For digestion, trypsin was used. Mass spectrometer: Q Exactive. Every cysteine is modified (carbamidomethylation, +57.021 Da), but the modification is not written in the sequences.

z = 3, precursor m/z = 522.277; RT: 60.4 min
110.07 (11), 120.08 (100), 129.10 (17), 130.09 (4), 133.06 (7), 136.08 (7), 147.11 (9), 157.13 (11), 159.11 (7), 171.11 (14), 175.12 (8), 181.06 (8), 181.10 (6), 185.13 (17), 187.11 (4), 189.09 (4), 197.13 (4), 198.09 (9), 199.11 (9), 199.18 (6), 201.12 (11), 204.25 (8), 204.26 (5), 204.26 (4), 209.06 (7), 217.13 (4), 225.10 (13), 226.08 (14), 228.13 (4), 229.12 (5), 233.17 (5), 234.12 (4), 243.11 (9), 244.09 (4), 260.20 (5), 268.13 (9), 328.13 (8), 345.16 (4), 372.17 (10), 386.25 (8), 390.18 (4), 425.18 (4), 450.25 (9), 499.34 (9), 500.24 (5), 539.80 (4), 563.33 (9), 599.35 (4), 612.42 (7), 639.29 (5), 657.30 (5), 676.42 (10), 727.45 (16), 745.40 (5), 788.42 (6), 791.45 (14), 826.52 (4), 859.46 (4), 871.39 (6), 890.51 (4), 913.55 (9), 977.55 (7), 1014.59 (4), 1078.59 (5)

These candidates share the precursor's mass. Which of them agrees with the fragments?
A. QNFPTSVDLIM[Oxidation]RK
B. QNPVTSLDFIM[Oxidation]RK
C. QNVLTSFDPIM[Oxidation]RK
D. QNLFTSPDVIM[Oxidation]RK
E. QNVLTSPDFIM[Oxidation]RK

It's A: QNFPTSVDLIM[Oxidation]RK. The matched b and y ions number 11 for A, 4 for B, 4 for C, 4 for D and 4 for E.

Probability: 99%
Peak assignments: 120.08 (imm F), 129.10 (y1-H2O), 130.09 (y1-NH3), 147.11 (y1), 159.11 (int(SV-CO)), 171.11 (int(PT-CO)), 181.10 (int(PT-H2O)), 187.11 (int(SV)), 189.09 (int(TS)), 199.11 (int(PT)), 201.12 (int(DL-CO)), 225.10 (b2-H2O), 226.08 (b2-NH3), 229.12 (int(DL)), 243.11 (b2), 372.17 (b3-H2O), 386.25 (y3-CH4SO), 390.18 (b3), 450.25 (y3), 499.34 (y4-CH4SO), 500.24 (int(PTSVD)), 539.80 (y9++), 563.33 (y4), 612.42 (y5-CH4SO), 657.30 (b6-H2O), 676.42 (y5), 727.45 (y6-CH4SO), 791.45 (y6), 826.52 (y7-CH4SO), 871.39 (b8-H2O), 890.51 (y7), 913.55 (y8-CH4SO), 977.55 (y8), 1014.59 (y9-CH4SO), 1078.59 (y9)